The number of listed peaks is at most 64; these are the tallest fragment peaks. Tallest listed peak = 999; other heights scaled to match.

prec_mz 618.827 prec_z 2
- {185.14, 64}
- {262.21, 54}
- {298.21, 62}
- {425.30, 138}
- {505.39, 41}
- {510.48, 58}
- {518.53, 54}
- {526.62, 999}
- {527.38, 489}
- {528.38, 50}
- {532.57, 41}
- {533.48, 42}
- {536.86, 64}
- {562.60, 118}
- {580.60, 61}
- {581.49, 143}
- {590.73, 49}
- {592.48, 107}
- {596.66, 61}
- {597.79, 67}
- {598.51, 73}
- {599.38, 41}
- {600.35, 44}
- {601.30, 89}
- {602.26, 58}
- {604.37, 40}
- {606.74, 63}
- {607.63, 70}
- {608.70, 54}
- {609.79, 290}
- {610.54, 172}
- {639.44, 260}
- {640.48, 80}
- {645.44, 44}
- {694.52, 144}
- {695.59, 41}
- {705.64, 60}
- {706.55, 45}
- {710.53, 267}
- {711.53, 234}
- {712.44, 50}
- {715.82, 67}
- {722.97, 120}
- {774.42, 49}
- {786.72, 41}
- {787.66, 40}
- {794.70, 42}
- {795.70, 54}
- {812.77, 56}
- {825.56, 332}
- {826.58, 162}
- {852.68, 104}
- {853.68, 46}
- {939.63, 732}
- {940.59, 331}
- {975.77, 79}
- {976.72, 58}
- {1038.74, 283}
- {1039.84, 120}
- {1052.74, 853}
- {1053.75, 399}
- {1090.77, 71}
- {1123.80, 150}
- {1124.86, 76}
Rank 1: LALNDAITYDK [0.99]
Chemical formula: C55H89N13O19
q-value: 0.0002
Precursor neutral mass: 1235.639 Da
Assigned peaks:
- {185.14, 64} <b2>
- {262.21, 54} <y2>
- {298.21, 62} <b3>
- {425.30, 138} <y3>
- {505.39, 41} <?>
- {510.48, 58} <b5-NH3>
- {518.53, 54} <?>
- {526.62, 999} <y9^2 or y4>
- {527.38, 489} <?>
- {528.38, 50} <?>
- {532.57, 41} <?>
- {533.48, 42} <?>
- {536.86, 64} <?>
- {562.60, 118} <y10^2>
- {580.60, 61} <b6-H2O>
- {581.49, 143} <b6-NH3>
- {590.73, 49} <?>
- {592.48, 107} <?>
- {596.66, 61} <?>
- {597.79, 67} <?>
- {598.51, 73} <b6>
- {599.38, 41} <?>
- {600.35, 44} <?>
- {601.30, 89} <?>
- {602.26, 58} <?>
- {604.37, 40} <?>
- {606.74, 63} <?>
- {607.63, 70} <?>
- {608.70, 54} <?>
- {609.79, 290} <precursor-H2O^2>
- {610.54, 172} <?>
- {639.44, 260} <y5>
- {640.48, 80} <y5 iso1>
- {645.44, 44} <?>
- {694.52, 144} <b7-NH3>
- {695.59, 41} <b7-NH3 iso1>
- {705.64, 60} <?>
- {706.55, 45} <?>
- {710.53, 267} <y6>
- {711.53, 234} <?>
- {712.44, 50} <?>
- {715.82, 67} <?>
- {722.97, 120} <?>
- {774.42, 49} <?>
- {786.72, 41} <?>
- {787.66, 40} <?>
- {794.70, 42} <b8-H2O>
- {795.70, 54} <?>
- {812.77, 56} <?>
- {825.56, 332} <y7>
- {826.58, 162} <y7 iso1>
- {852.68, 104} <?>
- {853.68, 46} <?>
- {939.63, 732} <y8>
- {940.59, 331} <y8 iso1>
- {975.77, 79} <b9>
- {976.72, 58} <b9 iso1>
- {1038.74, 283} <?>
- {1039.84, 120} <?>
- {1052.74, 853} <y9>
- {1053.75, 399} <y9 iso1>
- {1090.77, 71} <b10>
- {1123.80, 150} <y10>
- {1124.86, 76} <y10 iso1>

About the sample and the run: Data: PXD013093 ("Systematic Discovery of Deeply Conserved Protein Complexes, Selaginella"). Biological source: Selaginella moellendorffii. Sample details: run type: fraction series; material: green tissue; extract: native protein extract, size exclusion chromatography; fraction: SEC fraction 04. Protease for the digest: trypsin. These spectra were measured on Orbitrap Fusion Lumos. The fragment scans are low resolution (about ±0.5 m/z).